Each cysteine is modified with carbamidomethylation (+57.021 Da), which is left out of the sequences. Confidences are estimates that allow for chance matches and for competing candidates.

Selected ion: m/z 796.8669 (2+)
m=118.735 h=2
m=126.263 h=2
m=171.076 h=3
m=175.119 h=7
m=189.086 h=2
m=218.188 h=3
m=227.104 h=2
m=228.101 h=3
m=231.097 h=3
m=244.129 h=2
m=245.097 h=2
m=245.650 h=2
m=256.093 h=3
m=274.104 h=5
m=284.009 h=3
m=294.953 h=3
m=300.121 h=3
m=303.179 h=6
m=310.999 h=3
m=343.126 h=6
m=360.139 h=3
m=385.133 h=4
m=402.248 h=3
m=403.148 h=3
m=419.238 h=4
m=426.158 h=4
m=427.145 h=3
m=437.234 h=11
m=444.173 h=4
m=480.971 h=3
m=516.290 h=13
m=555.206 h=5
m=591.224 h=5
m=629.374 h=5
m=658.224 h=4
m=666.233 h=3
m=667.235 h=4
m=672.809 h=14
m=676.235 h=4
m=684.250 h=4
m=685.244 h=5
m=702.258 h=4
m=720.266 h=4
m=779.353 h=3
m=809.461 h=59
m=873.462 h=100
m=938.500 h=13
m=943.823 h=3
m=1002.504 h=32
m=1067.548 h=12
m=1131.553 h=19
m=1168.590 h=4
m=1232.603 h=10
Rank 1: GDTSTEEPM(+15.99)LNVQR
Chance of being right: 99%
Modified residues: oxidation on M9; Formula: C63H105N19O27S; Monoisotopic mass: 1591.7148 Da; Precursor error: +2.8 ppm; Bonds covered: 10 of 13; Protein match: Small ribosomal subunit protein mS34 (MRPS34, P82930); Protein positions: 182-195; Organism: Homo sapiens; Observed mass: 1591.719 Da
Peak annotations:
y7: 873.462
y7-CH4SO: 809.461
y8: 1002.504
y9: 1131.553
y4: 516.290
y9-CH4SO: 1067.548
y7++: 437.234
y10: 1232.603
y1: 175.119
y2: 303.179
b4-H2O: 343.126
b3: 274.104
y5: 629.374
b6: 591.224
b7: 720.266
b5-H2O: 444.173
b7-H2O: 702.258
y3: 402.248
int(TEE): 360.139
b3-H2O: 256.093
int(TE): 231.097
int(TS-H2O): 171.076
int(PM(+15.99)): 245.097
int(TS): 189.086
int(EP): 227.104

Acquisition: Source species: Homo sapiens. Ions fragmented via HCD.